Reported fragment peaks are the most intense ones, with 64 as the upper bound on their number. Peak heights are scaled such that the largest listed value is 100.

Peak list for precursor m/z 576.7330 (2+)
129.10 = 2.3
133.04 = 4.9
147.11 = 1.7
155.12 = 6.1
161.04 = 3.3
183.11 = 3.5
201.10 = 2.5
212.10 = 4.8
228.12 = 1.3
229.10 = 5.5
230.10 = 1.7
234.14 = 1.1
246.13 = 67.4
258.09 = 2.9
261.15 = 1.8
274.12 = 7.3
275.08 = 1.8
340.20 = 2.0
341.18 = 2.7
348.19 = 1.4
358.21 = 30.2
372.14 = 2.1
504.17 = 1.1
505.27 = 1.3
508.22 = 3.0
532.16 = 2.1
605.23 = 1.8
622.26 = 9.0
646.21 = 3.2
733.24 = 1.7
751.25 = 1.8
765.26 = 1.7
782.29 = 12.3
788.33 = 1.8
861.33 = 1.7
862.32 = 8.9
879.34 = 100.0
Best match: C(cam)LPC(cam)NC(cam)NSK
Assignment confidence: 0.99
Elemental formula: C43H73N15O16S3; Precursor mass error: -0.6 ppm; Bonds covered: 7 of 8; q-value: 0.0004
Ions assigned:
129.10 = 2.3 <y(1)-H2O>
133.04 = 4.9 <a(1)>
147.11 = 1.7 <y(1)>
155.12 = 6.1 <none>
161.04 = 3.3 <none>
183.11 = 3.5 <none>
201.10 = 2.5 <none>
212.10 = 4.8 <none>
228.12 = 1.3 <none>
229.10 = 5.5 <none>
230.10 = 1.7 <int PC(cam)-CO>
234.14 = 1.1 <y(2)>
246.13 = 67.4 <a(2)>
258.09 = 2.9 <int PC(cam)>
261.15 = 1.8 <none>
274.12 = 7.3 <b(2)>
275.08 = 1.8 <int C(cam)N>
340.20 = 2.0 <none>
341.18 = 2.7 <none>
348.19 = 1.4 <y(3)>
358.21 = 30.2 <none>
372.14 = 2.1 <none>
504.17 = 1.1 <none>
505.27 = 1.3 <none>
508.22 = 3.0 <y(4)>
532.16 = 2.1 <int PC(cam)NC(cam)>
605.23 = 1.8 <y(5)-NH3>
622.26 = 9.0 <y(5)>
646.21 = 3.2 <int PC(cam)NC(cam)N>
733.24 = 1.7 <int PC(cam)NC(cam)NS>
751.25 = 1.8 <none>
765.26 = 1.7 <y(6)-NH3>
782.29 = 12.3 <y(6)>
788.33 = 1.8 <none>
861.33 = 1.7 <y(7)-H2O>
862.32 = 8.9 <y(7)-NH3>
879.34 = 100.0 <y(7)>

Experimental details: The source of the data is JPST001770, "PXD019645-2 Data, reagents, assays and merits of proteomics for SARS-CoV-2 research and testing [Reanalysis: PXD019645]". The protease here was trypsin. Source instrument: Orbitrap Fusion Lumos.